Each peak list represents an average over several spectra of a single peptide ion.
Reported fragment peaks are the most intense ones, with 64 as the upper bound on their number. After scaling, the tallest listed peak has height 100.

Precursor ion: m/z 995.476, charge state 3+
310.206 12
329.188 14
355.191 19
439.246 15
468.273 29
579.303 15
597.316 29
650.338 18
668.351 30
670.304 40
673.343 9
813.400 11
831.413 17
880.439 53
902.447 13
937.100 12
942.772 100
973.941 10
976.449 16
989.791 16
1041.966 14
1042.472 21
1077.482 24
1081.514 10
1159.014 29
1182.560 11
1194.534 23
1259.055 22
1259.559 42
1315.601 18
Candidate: SAPVLEAYAMTEASHLMTSNPLPEDGPR - fairly confident, 90%
Chemical formula: C128H202N34O44S2
Theoretical neutral mass: 2983.4056 Da
Matched intensity: 97%
Ions assigned: y3 (329.188), y6 (670.304), y8 (880.439), y10 (1081.514), y11 (1182.560), y18^2 (976.449), y19^2 (1041.966), y20^2 (1077.482), y21^2 (1159.014), y22^2 (1194.534), y23^2 (1259.055), y24^2 (1315.601), y26^3 (942.772), b4 (355.191), b5 (468.273), b6 (597.316), b7 (668.351), b8 (831.413), b9 (902.447), b6-H2O (579.303), b7-H2O (650.338), b8-H2O (813.400), prec-NH3^3 (989.791), internal-PVL (310.206), internal-PVLE (439.246), internal-PVLEAY (673.343), y19^2 13C (1042.472), y23^2 13C (1259.559)

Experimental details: The biological material was derived from Zea mays. MS2 fragmentation method: CID.